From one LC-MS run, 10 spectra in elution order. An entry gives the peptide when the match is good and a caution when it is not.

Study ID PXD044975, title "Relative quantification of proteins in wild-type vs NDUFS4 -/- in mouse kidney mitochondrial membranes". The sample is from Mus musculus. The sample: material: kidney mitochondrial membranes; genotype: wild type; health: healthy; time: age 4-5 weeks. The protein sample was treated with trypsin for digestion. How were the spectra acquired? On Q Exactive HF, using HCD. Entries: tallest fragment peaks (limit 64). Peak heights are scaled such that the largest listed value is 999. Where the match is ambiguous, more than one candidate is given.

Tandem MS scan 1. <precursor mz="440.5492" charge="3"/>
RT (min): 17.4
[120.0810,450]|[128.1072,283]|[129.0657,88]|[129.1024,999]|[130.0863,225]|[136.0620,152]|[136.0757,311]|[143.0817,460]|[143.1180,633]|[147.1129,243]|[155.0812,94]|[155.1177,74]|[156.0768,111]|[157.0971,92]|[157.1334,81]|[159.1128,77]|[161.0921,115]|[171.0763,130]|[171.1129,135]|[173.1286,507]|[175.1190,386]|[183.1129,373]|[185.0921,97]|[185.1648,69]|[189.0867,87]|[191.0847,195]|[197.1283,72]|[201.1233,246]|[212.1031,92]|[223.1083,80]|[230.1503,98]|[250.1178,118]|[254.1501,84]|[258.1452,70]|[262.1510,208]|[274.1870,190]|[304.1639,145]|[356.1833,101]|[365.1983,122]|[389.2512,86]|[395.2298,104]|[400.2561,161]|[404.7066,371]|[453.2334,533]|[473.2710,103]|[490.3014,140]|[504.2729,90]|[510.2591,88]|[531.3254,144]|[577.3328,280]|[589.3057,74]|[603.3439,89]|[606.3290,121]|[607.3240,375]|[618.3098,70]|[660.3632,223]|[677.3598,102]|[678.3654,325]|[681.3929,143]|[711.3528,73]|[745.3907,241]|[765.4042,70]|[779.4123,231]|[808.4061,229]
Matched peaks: y1 = 175.1190; y2 = 274.1870; y7 = 711.3528; y7²⁺ = 356.1833; y8 = 808.4061; y8²⁺ = 404.7066; y9²⁺ = 453.2334; b2 = 171.1129; a2 = 143.1180; internal PGG = 212.1031
First choice: GLEDPPGGHGEVR
Confidence in the match: almost certain, 99%
Calculated monoisotopic mass: 1318.6266 Da | Explained intensity: 22% | Order not shown by the fragments: G1-L2, E3-D4, G7-E11

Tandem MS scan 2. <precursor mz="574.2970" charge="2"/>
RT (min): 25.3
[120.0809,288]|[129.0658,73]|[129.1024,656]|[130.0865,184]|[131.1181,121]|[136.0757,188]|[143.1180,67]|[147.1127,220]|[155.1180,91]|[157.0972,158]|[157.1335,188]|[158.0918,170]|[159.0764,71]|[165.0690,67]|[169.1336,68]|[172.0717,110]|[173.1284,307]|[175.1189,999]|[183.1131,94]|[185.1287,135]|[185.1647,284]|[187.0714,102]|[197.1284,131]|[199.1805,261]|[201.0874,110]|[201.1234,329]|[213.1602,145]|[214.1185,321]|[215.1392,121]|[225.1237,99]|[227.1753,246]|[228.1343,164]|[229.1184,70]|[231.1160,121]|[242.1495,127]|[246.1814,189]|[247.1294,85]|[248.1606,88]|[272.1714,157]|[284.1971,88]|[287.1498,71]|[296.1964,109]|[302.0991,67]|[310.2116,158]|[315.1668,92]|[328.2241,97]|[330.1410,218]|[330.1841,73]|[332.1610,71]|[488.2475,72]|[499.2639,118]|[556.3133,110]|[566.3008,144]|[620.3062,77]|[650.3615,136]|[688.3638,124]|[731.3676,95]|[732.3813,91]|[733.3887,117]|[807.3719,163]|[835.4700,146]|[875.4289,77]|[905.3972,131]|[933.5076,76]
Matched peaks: y1 = 147.1127; y2 = 248.1606; y7 = 807.3719; b2 = 157.0972; b3 = 228.1343; y1-NH3 = 130.0865; y5-H2O²⁺ = 287.1498; a2 = 129.1024
First choice: GVAIDTVEDTK
Confidence in the match: more likely than not, 80%

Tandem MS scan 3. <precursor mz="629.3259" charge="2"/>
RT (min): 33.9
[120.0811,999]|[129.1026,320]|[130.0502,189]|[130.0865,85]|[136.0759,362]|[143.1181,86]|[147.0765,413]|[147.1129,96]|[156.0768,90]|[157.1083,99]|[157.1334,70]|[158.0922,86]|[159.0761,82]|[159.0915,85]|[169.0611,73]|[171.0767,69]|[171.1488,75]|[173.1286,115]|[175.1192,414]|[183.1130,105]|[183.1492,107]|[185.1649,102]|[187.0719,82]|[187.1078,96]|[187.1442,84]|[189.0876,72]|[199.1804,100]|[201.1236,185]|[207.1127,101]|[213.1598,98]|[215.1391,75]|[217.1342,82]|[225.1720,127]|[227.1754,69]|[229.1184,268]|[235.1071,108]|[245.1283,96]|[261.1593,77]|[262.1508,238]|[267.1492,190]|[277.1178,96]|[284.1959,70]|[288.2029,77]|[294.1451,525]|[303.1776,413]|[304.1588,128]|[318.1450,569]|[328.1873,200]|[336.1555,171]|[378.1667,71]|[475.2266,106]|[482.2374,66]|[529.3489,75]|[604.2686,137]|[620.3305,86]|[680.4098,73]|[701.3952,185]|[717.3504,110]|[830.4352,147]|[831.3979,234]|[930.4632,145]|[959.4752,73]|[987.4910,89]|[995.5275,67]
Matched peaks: y1 = 175.1192; y2 = 303.1776; y4 = 475.2266; y5 = 604.2686; y6 = 717.3504; y7 = 831.3979; y8 = 930.4632; b2 = 229.1184; b3 = 328.1873; y1-H2O = 157.1083; y1-NH3 = 158.0922; a2 = 201.1236
First choice: IDVVNLEGN(deam)QR
Confidence in the match: almost certain, 98%
Calculated monoisotopic mass: 1256.6361 Da | Explained intensity: 24% | Order not shown by the fragments: I1-D2, G8-N9

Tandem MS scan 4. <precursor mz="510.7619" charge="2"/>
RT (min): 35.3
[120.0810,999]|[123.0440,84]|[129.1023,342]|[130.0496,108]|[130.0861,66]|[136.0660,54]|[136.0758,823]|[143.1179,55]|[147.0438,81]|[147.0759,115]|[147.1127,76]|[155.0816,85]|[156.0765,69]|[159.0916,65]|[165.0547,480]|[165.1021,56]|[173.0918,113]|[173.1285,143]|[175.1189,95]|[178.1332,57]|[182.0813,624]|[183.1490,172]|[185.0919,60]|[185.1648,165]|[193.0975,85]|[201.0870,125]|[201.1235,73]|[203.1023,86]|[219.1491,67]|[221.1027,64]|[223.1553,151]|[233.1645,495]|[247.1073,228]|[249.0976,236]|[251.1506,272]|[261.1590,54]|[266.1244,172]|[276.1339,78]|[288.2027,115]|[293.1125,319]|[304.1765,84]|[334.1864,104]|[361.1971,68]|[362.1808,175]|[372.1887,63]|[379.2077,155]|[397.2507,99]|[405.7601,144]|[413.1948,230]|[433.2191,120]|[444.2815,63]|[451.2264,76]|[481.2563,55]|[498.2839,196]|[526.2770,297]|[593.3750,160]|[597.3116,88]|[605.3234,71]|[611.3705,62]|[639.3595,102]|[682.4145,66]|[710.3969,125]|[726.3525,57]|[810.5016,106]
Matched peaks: y1 = 182.0813; b2 = 261.1590; b4 = 526.2770; b5 = 639.3595; b6 = 710.3969; y2-H2O = 293.1125; b3-NH3 = 372.1887; a2 = 233.1645; a4 = 498.2839; internal QHI = 379.2077; internal FQH = 413.1948; internal HIAE = 451.2264; immonium F = 120.0810; immonium Y = 136.0758
First choice: LFQHIAEY
Confidence in the match: almost certain, 98%
Calculated monoisotopic mass: 1019.5076 Da | Explained intensity: 44% | Order not shown by the fragments: L1-F2, Q3-H4

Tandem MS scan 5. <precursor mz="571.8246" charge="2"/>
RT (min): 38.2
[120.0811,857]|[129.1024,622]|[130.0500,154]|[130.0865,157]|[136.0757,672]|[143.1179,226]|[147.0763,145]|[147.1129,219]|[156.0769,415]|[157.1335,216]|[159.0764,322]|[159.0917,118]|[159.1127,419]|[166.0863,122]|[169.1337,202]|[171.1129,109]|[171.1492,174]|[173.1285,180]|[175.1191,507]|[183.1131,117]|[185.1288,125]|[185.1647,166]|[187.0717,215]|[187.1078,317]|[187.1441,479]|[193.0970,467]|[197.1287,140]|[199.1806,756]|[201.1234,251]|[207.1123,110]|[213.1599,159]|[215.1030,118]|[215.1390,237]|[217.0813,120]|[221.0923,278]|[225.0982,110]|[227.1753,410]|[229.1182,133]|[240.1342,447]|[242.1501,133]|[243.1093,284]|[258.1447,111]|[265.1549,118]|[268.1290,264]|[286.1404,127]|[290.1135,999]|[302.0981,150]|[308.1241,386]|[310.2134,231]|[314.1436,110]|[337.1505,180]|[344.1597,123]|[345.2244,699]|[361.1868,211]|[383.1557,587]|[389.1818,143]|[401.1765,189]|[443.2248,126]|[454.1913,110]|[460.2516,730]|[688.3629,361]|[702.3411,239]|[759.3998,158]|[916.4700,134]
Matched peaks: y1 = 156.0769; y2 = 243.1093; y3 = 314.1436; y4 = 401.1765; y7 = 702.3411; y9 = 916.4700; b2 = 227.1753; y2-H2O = 225.0982; b3-H2O = 310.2134; a2 = 199.1806
First choice: ILTISTLSASH
Confidence in the match: highly likely, 90%
Calculated monoisotopic mass: 1141.6343 Da | Explained intensity: 16% | Order not shown by the fragments: T3-I4, S5-L7

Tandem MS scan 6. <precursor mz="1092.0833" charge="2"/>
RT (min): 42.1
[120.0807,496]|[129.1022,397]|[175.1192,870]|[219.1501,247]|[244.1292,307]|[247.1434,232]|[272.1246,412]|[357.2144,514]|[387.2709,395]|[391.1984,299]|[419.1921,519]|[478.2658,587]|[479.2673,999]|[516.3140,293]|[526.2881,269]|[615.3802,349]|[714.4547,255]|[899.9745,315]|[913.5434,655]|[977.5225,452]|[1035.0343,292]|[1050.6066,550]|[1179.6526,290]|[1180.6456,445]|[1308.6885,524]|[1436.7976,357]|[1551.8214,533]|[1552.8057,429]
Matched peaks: y1 = 175.1192; y3 = 387.2709; y4 = 516.3140; y5 = 615.3802; y6 = 714.4547; y8 = 913.5434; y9 = 1050.6066; y10 = 1179.6526; y11 = 1308.6885; y12 = 1436.7976; y13 = 1551.8214; y17²⁺ = 977.5225; y18²⁺ = 1035.0343; internal VF-CO = 219.1501; internal DK = 244.1292; internal VF = 247.1434; internal N(deam)GV = 272.1246; internal N(deam)GVF = 419.1921; immonium F = 120.0807; y10 13C = 1180.6456
First choice: IN(deam)GVFVDKEEHAQVVELVR with an M+1 precursor
Confidence in the match: highly likely, 90%
Calculated monoisotopic mass: 2181.1430 Da | Explained intensity: 69% | Order not shown by the fragments: G3-V6, A12-Q13, L17-V18

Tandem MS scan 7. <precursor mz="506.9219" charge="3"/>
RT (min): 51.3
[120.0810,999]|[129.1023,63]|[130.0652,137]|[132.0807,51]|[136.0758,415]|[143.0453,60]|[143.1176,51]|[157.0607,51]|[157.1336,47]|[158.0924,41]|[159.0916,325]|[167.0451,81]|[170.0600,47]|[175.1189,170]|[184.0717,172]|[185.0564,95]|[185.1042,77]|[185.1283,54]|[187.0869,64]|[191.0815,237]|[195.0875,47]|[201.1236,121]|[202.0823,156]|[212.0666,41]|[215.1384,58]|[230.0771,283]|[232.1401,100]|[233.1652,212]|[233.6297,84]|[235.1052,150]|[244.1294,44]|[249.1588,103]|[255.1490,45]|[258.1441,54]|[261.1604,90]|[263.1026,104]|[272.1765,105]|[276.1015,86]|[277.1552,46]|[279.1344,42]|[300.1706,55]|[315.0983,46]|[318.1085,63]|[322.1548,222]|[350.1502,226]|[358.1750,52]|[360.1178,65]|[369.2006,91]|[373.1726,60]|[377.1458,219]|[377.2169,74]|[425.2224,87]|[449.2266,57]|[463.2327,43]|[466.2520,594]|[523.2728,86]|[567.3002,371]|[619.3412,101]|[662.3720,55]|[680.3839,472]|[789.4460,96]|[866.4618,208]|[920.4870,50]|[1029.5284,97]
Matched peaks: y1 = 175.1189; y2 = 232.1401; y3 = 369.2006; y3²⁺ = 185.1042; y4 = 466.2520; y4²⁺ = 233.6297; y5 = 567.3002; y6 = 680.3839; y7 = 866.4618; y8 = 1029.5284; b2 = 230.0771; b3 = 377.1458; y1-NH3 = 158.0924; y4-NH3 = 449.2266; y6-H2O = 662.3720; y7-NH3²⁺ = 425.2224; b2-H2O = 212.0666; b3-NH3 = 360.1178; a2 = 202.0823; internal HG = 195.0875; internal LT = 215.1384; internal FI-CO = 233.1652; internal IY-CO = 249.1588; internal FI = 261.1604; internal DF = 263.1026; internal WL-CO = 272.1765; internal IY = 277.1552; internal WL = 300.1706; internal YW-CO = 322.1548; internal YW = 350.1502; internal IYW = 463.2327; immonium F = 120.0810; immonium Y = 136.0758; immonium W = 159.0916
First choice: NDFIYWLTPHGR
Confidence in the match: almost certain, 99%
Calculated monoisotopic mass: 1517.7415 Da | Explained intensity: 73% | Order not shown by the fragments: N1-D2

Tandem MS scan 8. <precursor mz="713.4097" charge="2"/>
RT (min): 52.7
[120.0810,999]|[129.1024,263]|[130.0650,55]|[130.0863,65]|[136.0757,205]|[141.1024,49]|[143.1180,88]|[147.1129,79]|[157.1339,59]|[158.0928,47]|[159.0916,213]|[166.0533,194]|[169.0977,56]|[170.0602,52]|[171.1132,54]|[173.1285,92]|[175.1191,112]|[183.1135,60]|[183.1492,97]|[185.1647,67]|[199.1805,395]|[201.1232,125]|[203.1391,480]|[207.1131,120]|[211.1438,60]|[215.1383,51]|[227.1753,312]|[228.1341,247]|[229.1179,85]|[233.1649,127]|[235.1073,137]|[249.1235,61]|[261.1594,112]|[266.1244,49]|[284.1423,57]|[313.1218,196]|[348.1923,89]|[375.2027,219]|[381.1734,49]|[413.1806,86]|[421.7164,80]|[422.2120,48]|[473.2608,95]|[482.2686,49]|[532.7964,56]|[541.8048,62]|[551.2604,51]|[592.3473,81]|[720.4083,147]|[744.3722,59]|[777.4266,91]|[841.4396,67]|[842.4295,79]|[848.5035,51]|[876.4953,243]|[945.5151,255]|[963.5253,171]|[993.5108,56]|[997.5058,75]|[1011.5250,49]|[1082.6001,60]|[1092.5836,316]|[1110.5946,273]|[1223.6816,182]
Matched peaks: y2 = 203.1391; b2 = 227.1753; b5 = 592.3473; b6 = 720.4083; b7 = 777.4266; b8 = 876.4953; b9 = 963.5253; b9²⁺ = 482.2686; b10 = 1110.5946; b11 = 1223.6816; b9-H2O = 945.5151; b9-H2O²⁺ = 473.2608; b10-H2O = 1092.5836; a2 = 199.1805; a8 = 848.5035; a10 = 1082.6001; internal VE-CO = 201.1232; internal SF-CO = 207.1131; internal VE = 229.1179; internal FL-CO = 233.1649; internal SF = 235.1073; internal FL = 261.1594; internal HQ = 266.1244; internal SFL = 348.1923; internal HQGV = 422.2120; immonium F = 120.0810
First choice: LLVEHQGVSFLLA
Confidence in the match: almost certain, 99%
Calculated monoisotopic mass: 1424.8028 Da | Explained intensity: 59% | Order not shown by the fragments: V3-H5, L12-A13

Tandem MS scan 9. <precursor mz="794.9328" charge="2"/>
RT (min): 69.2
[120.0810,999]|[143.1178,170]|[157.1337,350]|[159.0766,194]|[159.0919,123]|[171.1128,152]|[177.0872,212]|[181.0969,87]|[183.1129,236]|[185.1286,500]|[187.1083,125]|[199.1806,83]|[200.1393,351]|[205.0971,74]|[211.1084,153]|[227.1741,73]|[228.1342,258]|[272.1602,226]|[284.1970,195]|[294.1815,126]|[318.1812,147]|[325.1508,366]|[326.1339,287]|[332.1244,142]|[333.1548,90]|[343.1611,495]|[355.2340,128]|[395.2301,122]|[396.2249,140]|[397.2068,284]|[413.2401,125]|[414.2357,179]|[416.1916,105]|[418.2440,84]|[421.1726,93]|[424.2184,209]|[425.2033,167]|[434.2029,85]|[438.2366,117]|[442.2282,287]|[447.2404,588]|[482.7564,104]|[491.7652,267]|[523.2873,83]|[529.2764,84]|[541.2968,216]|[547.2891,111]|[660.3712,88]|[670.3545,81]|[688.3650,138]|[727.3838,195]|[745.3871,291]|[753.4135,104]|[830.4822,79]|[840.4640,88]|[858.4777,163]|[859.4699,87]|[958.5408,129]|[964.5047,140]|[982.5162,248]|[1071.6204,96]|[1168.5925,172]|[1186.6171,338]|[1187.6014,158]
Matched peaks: y2 = 177.0872; b2 = 228.1342; b3 = 343.1611; b4 = 442.2282; b7 = 753.4135; b10 = 982.5162; b12 = 1186.6171; y2-H2O = 159.0766; y3-H2O = 272.1602; y7-H2O = 660.3712; b2-NH3 = 211.1084; b3-H2O = 325.1508; b3-NH3 = 326.1339; b4-H2O = 424.2184; b4-NH3 = 425.2033; b10-H2O = 964.5047; b12-H2O = 1168.5925; a2 = 200.1393; a4 = 414.2357; internal GI-CO = 143.1178; internal LA-CO = 157.1337; internal GI = 171.1128; internal LA = 185.1286; internal IL-CO = 199.1806; internal FG = 205.0971; internal IL = 227.1741; internal GIL = 284.1970; internal FGI = 318.1812; internal GAFG = 333.1548; internal GILA = 355.2340; internal PTLT = 413.2401; internal PTLTGA = 541.2968; immonium F = 120.0810
First choice: QVDVPTLTGAFGILAS
Confidence in the match: highly likely, 90%
Calculated monoisotopic mass: 1587.8508 Da | Explained intensity: 63% | Order not shown by the fragments: Q1-V2, P5-L7, T8-A10, F11-G12, A15-S16

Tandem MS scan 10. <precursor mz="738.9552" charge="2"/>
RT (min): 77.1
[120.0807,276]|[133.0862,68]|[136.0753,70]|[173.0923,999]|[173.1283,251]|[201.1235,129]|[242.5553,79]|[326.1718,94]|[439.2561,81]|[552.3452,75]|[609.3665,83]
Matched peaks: y2 = 173.0923; b2 = 201.1235; a2 = 173.1283; internal VPE = 326.1718; internal PEVL = 439.2561
First choice: TVLGVPEVLLGILPG
Confidence in the match: about even, 60%